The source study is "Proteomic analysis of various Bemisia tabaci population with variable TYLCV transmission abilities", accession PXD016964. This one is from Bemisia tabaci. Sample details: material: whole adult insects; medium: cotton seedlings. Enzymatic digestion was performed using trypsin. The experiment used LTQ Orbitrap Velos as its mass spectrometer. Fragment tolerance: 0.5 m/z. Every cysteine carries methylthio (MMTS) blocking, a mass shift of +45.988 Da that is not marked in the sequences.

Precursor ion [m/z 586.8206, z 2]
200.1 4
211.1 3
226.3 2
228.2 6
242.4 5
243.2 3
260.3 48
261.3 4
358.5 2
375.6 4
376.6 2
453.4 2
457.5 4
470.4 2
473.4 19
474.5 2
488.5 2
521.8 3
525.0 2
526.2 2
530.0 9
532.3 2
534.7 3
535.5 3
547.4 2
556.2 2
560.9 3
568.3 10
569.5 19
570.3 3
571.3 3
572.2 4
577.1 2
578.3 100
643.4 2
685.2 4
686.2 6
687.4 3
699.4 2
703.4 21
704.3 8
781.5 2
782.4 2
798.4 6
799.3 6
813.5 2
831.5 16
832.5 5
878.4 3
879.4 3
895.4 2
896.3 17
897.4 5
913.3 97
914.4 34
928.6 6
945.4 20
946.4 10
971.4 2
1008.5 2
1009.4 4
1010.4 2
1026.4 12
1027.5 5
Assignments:
260.3 → y2
703.4 → y6
831.5 → y7
945.4 → y8
473.4 → y8²⁺
530.0 → y9²⁺
228.2 → b2
699.4 → b6
798.4 → b7
913.3 → b8
1026.4 → b9
686.2 → y6-NH3
813.5 → y7-H2O
928.6 → y8-NH3
211.1 → b2-NH3
568.3 → b5-NH3
781.5 → b7-NH3
895.4 → b8-H2O
896.3 → b8-NH3
1008.5 → b9-H2O
1009.4 → b9-NH3
200.1 → a2
687.4 → y6-NH3+i
704.3 → y6+i
832.5 → y7+i
897.4 → b8-NH3+i
914.4 → b8+i
946.4 → y8+i
1010.4 → b9-NH3+i
1027.5 → b9+i
Assignment: NLNKDNVDIK 0.90
Modified residues: none
Formula: C49H85N15O18
Theoretical neutral mass: 1171.6197 Da
Cleavages seen: 8 of 9
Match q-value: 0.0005
From protein: Myosin tail domain-containing protein (BEMITA_LOCUS10627, A0A9P0ADE7)
Residues: 190-199
Precursor neutral mass: 1171.627 Da